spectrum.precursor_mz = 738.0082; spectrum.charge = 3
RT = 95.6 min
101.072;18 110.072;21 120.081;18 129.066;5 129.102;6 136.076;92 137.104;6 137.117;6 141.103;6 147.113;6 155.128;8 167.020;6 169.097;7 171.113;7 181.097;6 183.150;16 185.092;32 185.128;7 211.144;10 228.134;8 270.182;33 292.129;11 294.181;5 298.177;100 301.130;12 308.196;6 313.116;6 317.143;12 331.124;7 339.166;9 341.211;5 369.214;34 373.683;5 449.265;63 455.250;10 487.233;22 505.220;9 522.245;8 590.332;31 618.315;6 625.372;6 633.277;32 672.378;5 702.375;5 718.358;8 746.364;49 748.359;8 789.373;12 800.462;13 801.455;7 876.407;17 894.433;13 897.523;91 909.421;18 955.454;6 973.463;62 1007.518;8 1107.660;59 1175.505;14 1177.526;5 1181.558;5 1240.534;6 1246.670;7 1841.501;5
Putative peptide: HYGFQLYQSDPSGNYGGWK(+8)
Probability correct: 99%
Modified residues: a heavy SILAC label on K19; Molecular formula: C96[13C]6H134N24[15N]2O30; Precursor mass error: +5.7 ppm; Share of listed intensity explained: 41%; Precursor neutral mass: 2211.003 Da; Order not shown by the fragments: H1-Y2, G3-F4, S9-D10, G13-N14
Ions assigned: imm Q at 101.072; imm H at 110.072; imm F at 120.081; imm Y at 136.076; y1-H2O at 137.117; y1 at 155.128; b2 at 301.130; int QSD-H2O at 313.116; b5++ at 317.143; int QSD at 331.124; y2 at 341.211; b6++ at 373.683; y4 at 455.250; y9++ at 487.233; b4 at 505.220; y5 at 618.315; b5 at 633.277; b6 at 746.364; y7 at 789.373; y8 at 876.407; b7 at 909.421; y9-H2O at 955.454; y9 at 973.463; y11 at 1175.505

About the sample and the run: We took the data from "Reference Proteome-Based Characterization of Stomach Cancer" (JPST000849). The sample analysed here came from Homo sapiens. Recorded for this sample: strain: SNU-1; material: cells; health: stomach cancer; fraction: fraction 7. Digestion protease: trypsin. Mass spectrometer: Q Exactive. Fragmentation method: HCD.